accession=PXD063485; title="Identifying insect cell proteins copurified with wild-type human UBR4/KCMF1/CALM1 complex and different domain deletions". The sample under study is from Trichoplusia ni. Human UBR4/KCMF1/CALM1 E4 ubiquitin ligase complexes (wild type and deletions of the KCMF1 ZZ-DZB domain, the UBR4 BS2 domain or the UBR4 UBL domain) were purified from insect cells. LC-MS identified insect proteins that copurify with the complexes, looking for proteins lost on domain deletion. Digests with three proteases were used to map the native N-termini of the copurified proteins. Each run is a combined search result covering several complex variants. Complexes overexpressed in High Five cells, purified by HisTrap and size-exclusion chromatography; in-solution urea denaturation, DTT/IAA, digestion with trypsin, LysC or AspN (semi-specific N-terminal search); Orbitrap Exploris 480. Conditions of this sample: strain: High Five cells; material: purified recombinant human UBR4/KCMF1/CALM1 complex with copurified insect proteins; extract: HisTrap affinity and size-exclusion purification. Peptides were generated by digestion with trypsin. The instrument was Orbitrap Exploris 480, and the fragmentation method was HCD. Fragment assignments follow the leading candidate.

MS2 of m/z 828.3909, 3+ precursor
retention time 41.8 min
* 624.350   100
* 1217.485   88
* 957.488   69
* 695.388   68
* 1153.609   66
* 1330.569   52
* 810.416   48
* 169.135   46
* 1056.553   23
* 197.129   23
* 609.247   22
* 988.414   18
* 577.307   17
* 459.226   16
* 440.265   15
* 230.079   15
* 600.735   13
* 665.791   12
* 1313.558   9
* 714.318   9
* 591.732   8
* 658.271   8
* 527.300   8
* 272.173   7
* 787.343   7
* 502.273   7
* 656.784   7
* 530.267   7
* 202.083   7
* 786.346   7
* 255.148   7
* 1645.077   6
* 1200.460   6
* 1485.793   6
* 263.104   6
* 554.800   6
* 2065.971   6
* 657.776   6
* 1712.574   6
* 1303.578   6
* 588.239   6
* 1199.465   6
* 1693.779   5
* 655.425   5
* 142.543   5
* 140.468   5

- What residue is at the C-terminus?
  Arginine, R.

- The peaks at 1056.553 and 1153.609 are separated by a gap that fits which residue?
  The interval measures 97.056 and matches proline (P), residue mass 97.053.

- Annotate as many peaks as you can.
  272.17 -> y2; 440.27 -> y4; 527.30 -> y5; 624.35 -> y6; 695.39 -> y7; 810.42 -> y8; 957.49 -> y9; 1056.55 -> y10; 1153.61 -> y11; 577.31 -> y11++; 230.08 -> b2; 1217.49 -> b11; 609.25 -> b11++; 1330.57 -> b12; 665.79 -> b12++; 714.32 -> b13++; 255.15 -> y2-NH3; 1199.47 -> b11-H2O; 1200.46 -> b11-NH3; 600.74 -> b11-NH3++; 656.78 -> b12-H2O++; 202.08 -> a2; 169.14 -> internal PV-CO; 197.13 -> internal PV; 263.10 -> internal FD; 459.23 -> internal PVFD; 530.27 -> internal PVFDA

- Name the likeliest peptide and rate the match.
  NDSNAQRNDSDLPVFDAPSPAPR - 99%